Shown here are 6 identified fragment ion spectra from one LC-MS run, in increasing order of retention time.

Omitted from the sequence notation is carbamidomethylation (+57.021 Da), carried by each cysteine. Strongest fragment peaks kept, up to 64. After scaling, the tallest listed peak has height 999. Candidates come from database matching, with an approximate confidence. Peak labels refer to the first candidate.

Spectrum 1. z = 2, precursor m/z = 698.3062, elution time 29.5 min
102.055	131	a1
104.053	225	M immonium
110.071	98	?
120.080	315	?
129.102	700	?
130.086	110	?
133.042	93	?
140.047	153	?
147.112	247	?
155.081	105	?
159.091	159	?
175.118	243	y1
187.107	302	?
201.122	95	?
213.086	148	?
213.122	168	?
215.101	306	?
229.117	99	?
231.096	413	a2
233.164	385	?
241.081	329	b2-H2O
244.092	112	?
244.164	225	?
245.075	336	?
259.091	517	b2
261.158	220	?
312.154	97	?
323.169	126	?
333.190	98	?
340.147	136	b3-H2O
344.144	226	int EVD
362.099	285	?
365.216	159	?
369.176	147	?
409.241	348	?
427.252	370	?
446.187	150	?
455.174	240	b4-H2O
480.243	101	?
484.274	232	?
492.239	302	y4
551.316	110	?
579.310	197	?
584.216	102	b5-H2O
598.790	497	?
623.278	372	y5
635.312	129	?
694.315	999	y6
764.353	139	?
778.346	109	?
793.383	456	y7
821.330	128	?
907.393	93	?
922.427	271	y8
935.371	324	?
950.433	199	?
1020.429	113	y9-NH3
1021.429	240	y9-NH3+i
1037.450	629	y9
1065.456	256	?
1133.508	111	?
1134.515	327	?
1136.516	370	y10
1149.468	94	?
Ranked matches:
1. EEVDEVAMSTER as its M+1 isotope | high, 99%
Mods: none; Share of listed intensity explained: 41%

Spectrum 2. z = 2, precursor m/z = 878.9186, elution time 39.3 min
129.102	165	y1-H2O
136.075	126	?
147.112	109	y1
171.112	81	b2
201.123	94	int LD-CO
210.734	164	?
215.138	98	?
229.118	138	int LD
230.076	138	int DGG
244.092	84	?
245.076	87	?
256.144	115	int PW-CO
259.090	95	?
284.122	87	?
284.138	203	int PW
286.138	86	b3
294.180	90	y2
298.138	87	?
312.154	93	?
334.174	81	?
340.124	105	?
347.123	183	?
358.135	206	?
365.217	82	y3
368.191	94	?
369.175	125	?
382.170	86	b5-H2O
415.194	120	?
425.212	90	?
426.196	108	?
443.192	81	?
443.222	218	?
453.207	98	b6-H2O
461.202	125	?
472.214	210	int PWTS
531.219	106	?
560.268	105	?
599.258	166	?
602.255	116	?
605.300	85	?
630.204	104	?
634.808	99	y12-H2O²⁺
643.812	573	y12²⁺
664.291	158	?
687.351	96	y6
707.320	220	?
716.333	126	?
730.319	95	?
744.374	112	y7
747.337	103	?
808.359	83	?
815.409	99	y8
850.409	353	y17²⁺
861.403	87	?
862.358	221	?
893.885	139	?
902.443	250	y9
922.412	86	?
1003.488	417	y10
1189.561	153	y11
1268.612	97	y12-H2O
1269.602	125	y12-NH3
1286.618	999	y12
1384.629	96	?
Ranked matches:
1. GLDGGAPWTSAGHANAFK | high, 99%
Mods: none; Error: -5.8 ppm; Share of listed intensity explained: 53%; Termini: one end was not made by the enzyme

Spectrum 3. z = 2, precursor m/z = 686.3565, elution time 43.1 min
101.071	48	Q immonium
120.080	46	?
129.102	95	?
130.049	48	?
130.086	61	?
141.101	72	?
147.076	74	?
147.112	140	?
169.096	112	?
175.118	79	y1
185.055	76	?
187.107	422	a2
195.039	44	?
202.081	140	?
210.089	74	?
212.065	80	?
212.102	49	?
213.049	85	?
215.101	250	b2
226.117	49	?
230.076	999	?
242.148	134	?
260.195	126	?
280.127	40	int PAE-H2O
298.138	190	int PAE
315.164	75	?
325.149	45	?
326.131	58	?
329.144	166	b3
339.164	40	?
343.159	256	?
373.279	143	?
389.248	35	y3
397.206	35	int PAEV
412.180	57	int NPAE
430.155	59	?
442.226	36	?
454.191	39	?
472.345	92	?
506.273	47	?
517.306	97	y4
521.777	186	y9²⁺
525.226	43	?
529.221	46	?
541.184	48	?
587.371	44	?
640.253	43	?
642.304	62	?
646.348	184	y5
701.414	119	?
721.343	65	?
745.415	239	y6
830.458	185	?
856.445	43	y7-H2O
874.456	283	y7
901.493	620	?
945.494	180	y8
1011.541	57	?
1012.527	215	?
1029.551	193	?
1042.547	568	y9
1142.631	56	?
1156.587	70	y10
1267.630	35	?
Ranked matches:
1. DVNPAEVEQTIR as its M+1 isotope | fairly high, 90%
Mods: none; Share of listed intensity explained: 38%

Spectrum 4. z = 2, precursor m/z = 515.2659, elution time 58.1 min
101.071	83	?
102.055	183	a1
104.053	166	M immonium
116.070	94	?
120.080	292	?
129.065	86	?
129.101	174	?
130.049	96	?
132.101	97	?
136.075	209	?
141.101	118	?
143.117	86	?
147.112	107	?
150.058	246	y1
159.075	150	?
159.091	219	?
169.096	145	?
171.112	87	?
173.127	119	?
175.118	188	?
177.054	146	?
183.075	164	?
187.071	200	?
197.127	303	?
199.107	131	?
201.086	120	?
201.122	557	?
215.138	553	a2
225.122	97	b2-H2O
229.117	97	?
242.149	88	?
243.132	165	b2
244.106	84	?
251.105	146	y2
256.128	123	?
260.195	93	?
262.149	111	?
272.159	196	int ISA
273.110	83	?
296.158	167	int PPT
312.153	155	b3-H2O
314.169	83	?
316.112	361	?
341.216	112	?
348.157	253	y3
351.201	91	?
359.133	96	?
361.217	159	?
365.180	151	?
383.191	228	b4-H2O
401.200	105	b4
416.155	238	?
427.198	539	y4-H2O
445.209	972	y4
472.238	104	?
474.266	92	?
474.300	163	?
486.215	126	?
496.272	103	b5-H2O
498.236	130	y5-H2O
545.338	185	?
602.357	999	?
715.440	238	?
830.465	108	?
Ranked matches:
1. EISALAPPTM | high, 99%
Mods: none; Error: -3.9 ppm; Share of listed intensity explained: 36%; Termini: one end was not made by the enzyme

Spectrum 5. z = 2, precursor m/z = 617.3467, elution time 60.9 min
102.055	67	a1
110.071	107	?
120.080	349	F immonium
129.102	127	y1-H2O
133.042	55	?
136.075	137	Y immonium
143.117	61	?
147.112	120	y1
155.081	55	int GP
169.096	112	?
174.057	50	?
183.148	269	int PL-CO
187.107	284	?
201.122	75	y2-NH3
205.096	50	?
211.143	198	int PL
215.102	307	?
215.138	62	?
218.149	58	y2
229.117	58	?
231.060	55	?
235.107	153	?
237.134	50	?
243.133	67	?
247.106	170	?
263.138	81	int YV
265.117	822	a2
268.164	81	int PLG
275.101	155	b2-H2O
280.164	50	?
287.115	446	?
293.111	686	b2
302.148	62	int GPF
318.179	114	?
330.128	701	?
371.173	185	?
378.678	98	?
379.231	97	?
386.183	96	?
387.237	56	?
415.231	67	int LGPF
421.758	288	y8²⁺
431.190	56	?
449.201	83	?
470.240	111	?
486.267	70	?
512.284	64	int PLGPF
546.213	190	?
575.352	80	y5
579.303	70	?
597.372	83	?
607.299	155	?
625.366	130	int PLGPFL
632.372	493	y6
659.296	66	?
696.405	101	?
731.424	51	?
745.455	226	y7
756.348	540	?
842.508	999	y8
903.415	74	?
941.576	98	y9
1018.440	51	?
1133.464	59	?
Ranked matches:
1. EYVPLGPFLAK | high, 99%
Mods: none; Error: -1.3 ppm; Share of listed intensity explained: 52%; Termini: one end was not made by the enzyme

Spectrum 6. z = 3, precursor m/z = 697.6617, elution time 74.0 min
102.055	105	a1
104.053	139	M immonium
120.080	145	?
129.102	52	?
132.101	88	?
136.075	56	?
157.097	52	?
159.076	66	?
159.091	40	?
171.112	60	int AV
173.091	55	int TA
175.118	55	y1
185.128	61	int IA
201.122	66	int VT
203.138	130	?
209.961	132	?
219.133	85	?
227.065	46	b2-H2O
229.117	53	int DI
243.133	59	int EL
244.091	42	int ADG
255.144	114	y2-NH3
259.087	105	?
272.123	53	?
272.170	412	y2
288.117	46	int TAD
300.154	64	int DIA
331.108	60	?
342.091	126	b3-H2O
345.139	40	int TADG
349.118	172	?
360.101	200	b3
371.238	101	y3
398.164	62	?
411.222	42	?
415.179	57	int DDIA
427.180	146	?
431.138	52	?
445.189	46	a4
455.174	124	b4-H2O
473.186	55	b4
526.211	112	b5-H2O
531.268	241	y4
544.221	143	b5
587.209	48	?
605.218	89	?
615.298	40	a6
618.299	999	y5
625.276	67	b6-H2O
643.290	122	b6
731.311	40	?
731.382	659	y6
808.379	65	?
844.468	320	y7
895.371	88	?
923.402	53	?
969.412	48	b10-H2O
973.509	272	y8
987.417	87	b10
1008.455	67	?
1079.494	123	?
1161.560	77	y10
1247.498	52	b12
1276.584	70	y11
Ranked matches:
1. EDDIAVTADGMELLSCVPR | high, 99%
Mods: only the fixed ones; Error: -1.3 ppm; Share of listed intensity explained: 72%; Termini: one end was not made by the enzyme

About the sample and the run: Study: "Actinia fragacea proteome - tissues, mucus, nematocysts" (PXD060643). Sample organism: Actinia fragacea. SDT lysis with sonication (tissues homogenised), FASP with trypsin digestion, C18 desalting; nano-LC-MS/MS on PepMap C18 column, Q Exactive HF, positive mode, data-dependent top-15 acquisition. The sample: extract: SDT buffer protein extract, trypsin digest. For digestion, trypsin was used. These are HCD spectra acquired on Q Exactive HF.